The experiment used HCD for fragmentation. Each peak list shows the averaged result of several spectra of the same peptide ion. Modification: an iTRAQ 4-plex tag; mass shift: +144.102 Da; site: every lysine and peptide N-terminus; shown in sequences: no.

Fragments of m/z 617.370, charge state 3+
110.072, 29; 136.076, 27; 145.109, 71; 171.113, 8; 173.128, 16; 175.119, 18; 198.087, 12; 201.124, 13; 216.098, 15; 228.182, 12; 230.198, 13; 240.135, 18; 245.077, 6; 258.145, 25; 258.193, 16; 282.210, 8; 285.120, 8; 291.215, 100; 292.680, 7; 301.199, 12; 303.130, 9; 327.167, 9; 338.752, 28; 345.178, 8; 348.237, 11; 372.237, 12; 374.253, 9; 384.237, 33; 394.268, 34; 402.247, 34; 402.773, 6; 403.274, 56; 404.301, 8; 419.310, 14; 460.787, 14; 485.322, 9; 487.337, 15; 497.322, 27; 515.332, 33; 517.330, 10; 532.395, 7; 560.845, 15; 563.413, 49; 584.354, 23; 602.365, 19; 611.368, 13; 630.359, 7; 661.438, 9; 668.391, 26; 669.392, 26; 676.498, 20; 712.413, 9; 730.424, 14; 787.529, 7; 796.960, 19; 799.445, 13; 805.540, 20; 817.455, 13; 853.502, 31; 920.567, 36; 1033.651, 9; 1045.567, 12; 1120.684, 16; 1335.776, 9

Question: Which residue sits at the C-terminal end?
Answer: Lysine, K.

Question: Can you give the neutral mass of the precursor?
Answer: 1849.088 Da, obtained as 3 × (m/z − 1.00728).

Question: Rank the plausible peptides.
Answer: {"LGSISQSIDEIKK": "99%"}

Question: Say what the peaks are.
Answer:
291.22 y1
563.41 y2
282.21 y2²⁺
676.50 y3
338.75 y3²⁺
805.54 y4
403.27 y4²⁺
920.57 y5
460.79 y5²⁺
1033.65 y6
517.33 y6²⁺
1120.68 y7
560.85 y7²⁺
1335.78 y9
668.39 y9²⁺
796.96 y12²⁺
258.19 b1
402.25 b3
515.33 b4
602.37 b5
730.42 b6
817.46 b7
1045.57 b9
787.53 y4-H2O
394.27 y4-H2O²⁺
384.24 b3-H2O
497.32 b4-H2O
584.35 b5-H2O
712.41 b6-H2O
799.45 b7-H2O
230.20 a1
374.25 a3
487.34 a4
611.37 prec-H2O³⁺
173.13 SI-CO internal
198.09 SQ-H2O internal
201.12 SI internal
216.10 SQ internal
240.14 GSI-H2O internal
245.08 DE internal
258.15 GSI internal
285.12 SQS-H2O internal
303.13 SQS internal
345.18 GSIS internal
630.36 DEIK internal
145.11 cleaved tag

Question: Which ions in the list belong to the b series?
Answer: b1, b3, b4, b5, b6, b7 and b9.

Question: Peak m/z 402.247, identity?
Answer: Ion b3 is the peak at m/z 402.247: the first 3 residues (LGS), charge 1+.

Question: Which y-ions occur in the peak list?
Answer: y1, y2, y3, y4, y5, y6, y7, y9 and y12.